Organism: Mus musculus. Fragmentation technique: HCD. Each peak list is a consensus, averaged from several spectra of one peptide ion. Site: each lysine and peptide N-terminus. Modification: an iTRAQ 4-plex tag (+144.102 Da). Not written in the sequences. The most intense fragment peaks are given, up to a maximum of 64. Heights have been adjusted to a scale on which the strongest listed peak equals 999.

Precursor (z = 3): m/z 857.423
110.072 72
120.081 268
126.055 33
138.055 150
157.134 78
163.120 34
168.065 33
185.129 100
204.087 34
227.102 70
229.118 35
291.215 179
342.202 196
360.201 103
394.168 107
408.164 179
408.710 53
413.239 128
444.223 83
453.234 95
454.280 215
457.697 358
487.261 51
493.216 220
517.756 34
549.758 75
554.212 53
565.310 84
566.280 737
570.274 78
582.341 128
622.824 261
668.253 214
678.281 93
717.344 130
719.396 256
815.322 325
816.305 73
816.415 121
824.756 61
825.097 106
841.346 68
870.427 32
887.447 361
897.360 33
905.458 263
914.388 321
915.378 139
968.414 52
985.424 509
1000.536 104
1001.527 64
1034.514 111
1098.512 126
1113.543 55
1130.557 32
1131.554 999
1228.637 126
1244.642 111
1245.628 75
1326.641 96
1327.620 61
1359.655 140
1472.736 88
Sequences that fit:
#1 S[+79.9663]QNNFVAILDLPEGEHQYK, probability 99%
Mods: phosphorylation on S1
Theoretical neutral mass: 2569.2458 Da
Backbone bonds with an ion: 15 of 18
Source protein: 5'-AMP-activated protein kinase subunit beta-1 (Prkab1, Q9R078)
Position in protein: 108-126
Protein's organism: Mus musculus
Stretches of unproven order: S1-N3, G14-E15
Peak identities: immonium H 110.07, immonium F 120.08, int(AI-CO) 157.13, int(AI) 185.13, int(PE) 227.10, int(LD) 229.12, y1+ 291.22, int(ILD) 342.20, y4++ 360.20, int(AILD) 413.24, y6-H2O++ 444.22, y6++ 453.23, y2+ 454.28, y7++ 517.76, b3+ 554.21, y3-NH3+ 565.31, y8++ 566.28, b4-H3PO4+ 570.27, y3+ 582.34, y9++ 622.82, b4+ 668.25, int(PEGEHQ) 678.28, b5-H3PO4+ 717.34, y4+ 719.40, b5+ 815.32, b6-H3PO4+ 816.42, precursor-H3PO4+++ 824.76, precursor-H3PO4+++ iso1 825.10, b7-H3PO4+ 887.45, b6-NH3+ 897.36, y6+ 905.46, b6+ 914.39, b6+ iso1 915.38, b7-NH3+ 968.41, b7+ 985.42, b8-H3PO4+ 1000.54, b8-H3PO4+ iso1 1001.53, y7+ 1034.51, b8+ 1098.51, y8-H2O+ 1113.54, y8+ 1131.55, b10-H3PO4+ 1228.64, y9+ 1244.64, y9+ iso1 1245.63, b10+ 1326.64, y10+ 1359.66, y11+ 1472.74